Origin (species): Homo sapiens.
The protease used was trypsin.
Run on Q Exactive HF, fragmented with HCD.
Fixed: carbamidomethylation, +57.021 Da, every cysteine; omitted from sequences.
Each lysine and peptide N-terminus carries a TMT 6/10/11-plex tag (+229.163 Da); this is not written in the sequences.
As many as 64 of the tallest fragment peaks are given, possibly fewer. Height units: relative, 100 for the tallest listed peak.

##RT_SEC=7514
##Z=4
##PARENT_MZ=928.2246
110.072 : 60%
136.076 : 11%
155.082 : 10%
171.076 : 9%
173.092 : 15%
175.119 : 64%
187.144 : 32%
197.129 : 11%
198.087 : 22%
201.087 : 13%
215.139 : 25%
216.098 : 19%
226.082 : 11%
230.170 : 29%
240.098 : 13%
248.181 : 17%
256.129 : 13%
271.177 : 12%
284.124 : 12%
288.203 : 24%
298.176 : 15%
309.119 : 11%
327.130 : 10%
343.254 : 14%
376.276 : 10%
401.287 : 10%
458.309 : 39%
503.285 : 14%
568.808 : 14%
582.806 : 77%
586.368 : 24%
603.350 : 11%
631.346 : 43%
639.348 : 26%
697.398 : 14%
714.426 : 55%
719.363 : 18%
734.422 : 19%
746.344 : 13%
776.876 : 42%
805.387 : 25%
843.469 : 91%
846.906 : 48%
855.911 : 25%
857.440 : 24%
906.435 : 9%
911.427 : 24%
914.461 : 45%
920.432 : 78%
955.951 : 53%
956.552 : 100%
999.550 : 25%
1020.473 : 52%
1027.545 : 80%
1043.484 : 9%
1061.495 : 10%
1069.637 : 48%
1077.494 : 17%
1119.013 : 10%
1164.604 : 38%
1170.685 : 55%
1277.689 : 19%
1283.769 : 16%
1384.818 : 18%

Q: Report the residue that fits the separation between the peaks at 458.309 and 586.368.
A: Subtraction gives 128.059, which matches the residue mass of glutamine (Q) (128.059).

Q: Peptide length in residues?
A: 31 amino acid residues.

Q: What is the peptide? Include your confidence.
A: LCQPEGIHICDGTEAENTATLTLLEQQGLIR - 0.99

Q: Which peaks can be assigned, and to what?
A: 956.552: y8; 843.469: y7; 1027.545: b7; 920.432: b14 2+; 582.806: b8 2+; 175.119: y1; 110.072: immonium H; 714.426: y6; 1170.685: y10; 955.951: b15 2+; 1020.473: b16 2+; 846.906: b13-H2O 2+; 1069.637: y9; 914.461: b6; 631.346: b3; 776.876: b11 2+; 458.309: y4; 1164.604: b8; 187.144: internal TL-CO; 230.170: whole tag; 639.348: b9 2+; 855.911: b13 2+; 805.387: b12 2+; 215.139: internal TL; 999.550: a7; 911.427: b14-H2O 2+; 857.440: b5; 586.368: y5; 288.203: y2; 198.087: internal NT-H2O; 1277.689: b9; 216.098: internal NT; 1384.818: y12; 719.363: b10 2+; 1077.494: b17 2+; 1283.769: y11; 173.092: internal TA; 697.398: y6-NH3; 343.254: b1; 503.285: b2; 201.087: internal EA; 284.124: internal PEG; 271.177: y2-NH3; 197.129: internal TL-H2O; 603.350: a3; 401.287: y3; 155.082: internal TA-H2O; 1119.013: b18-H2O 2+

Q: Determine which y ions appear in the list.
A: y1, y2, y3, y4, y5, y6, y7, y8, y9, y10, y11 and y12.

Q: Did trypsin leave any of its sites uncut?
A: No missed sites.